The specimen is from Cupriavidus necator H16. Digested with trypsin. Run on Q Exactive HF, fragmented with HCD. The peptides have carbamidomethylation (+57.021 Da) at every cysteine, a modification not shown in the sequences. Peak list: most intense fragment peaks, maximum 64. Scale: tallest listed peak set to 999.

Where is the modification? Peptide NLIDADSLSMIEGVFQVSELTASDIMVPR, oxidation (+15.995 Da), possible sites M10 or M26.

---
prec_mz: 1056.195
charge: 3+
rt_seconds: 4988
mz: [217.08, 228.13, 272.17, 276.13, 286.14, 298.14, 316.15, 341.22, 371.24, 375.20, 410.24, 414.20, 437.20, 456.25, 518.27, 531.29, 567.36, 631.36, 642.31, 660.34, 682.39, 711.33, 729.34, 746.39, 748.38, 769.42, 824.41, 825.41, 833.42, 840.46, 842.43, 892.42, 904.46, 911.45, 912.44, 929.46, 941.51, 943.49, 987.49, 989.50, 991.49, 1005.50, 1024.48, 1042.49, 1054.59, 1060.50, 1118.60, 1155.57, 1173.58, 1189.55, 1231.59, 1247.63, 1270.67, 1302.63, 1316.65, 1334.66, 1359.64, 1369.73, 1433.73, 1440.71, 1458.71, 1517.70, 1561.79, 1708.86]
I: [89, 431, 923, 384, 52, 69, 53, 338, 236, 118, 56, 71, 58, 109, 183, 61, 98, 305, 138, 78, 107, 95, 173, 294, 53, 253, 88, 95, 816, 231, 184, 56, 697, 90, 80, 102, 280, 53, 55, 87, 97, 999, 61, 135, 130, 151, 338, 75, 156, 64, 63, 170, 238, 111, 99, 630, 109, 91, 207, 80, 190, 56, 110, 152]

The modification is assigned to M26: NLIDADSLSMIEGVFQVSELTASDIM(ox)VPR. M26, not M10, is consistent with y(7) at 833.42, y(8) at 904.46 and y(9) at 1005.50.

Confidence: 0.99
Annotation: {"SE internal": 217.08, "b(2)": 228.13, "y(2)": 272.17, "FQ internal": 276.13, "EGV internal": 286.14, "DSL-H2O internal": 298.14, "DSL internal": 316.15, "b(3)": 341.22, "y(3)": 371.24, "VFQ internal": 375.20, "b(4)": 456.25, "y(4)": 518.27, "y(5)-CH4SO": 567.36, "y(5)": 631.36, "b(6)": 642.31, "y(6)-CH4SO": 682.39, "b(7)-H2O": 711.33, "b(7)": 729.34, "y(6)": 746.39, "y(7)-CH4SO": 769.42, "b(8)-H2O": 824.41, "y(7)": 833.42, "y(8)-CH4SO": 840.46, "b(8)": 842.43, "y(8)": 904.46, "b(9)-H2O": 911.45, "b(9)": 929.46, "y(9)-CH4SO": 941.51, "y(9)-H2O": 987.49, "y(9)": 1005.50, "b(10)-H2O": 1042.49, "y(10)-CH4SO": 1054.59, "b(10)": 1060.50, "y(10)": 1118.60, "b(11)-H2O": 1155.57, "b(11)": 1173.58, "y(11)": 1247.63, "y(12)-CH4SO": 1270.67, "b(12)": 1302.63, "y(12)-H2O": 1316.65, "y(12)": 1334.66, "b(13)": 1359.64, "y(13)-CH4SO": 1369.73, "y(13)": 1433.73, "b(14)-H2O": 1440.71, "b(14)": 1458.71, "y(14)": 1561.79, "y(15)": 1708.86}